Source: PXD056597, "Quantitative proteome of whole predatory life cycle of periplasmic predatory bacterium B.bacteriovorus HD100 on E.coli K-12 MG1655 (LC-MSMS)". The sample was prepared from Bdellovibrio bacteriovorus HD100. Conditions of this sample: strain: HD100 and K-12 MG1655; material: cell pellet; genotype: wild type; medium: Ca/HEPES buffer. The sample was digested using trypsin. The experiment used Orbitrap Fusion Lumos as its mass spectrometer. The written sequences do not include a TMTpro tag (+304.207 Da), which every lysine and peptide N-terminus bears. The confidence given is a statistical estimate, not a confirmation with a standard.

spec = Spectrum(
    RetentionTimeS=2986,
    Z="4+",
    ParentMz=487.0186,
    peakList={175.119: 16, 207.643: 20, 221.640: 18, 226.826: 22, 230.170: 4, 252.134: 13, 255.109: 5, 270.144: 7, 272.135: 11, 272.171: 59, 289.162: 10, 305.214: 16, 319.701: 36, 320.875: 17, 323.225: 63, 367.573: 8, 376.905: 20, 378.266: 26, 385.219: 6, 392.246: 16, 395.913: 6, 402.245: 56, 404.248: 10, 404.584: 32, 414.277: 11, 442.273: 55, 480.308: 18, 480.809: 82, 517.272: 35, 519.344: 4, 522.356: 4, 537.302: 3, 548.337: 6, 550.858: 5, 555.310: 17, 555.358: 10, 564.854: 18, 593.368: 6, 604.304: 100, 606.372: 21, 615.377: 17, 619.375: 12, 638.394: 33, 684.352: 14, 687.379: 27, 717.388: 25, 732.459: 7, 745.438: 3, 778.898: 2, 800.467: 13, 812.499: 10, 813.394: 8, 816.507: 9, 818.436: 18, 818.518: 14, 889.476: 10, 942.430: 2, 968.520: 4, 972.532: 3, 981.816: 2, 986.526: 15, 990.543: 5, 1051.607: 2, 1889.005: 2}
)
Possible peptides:
- SYEEELAKDPR (strong)
Modifications: only the fixed ones | Theoretical neutral mass: 1944.0450 Da | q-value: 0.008 | Source protein: Maltose/maltodextrin-binding periplasmic protein (malE, P0AEX9) | Residues: 332-342 | Taxon: Escherichia coli | Neutral mass: 1944.045 Da | Residues the ladder does not order: L6-D9
Ion assignments: 175.12: y_1, 272.17: y_2, 392.25: b_1, 555.31: b_2, 684.35: b_3, 813.39: b_4, 942.43: b_5, 537.30: b_2-H2O, 305.21: tag ion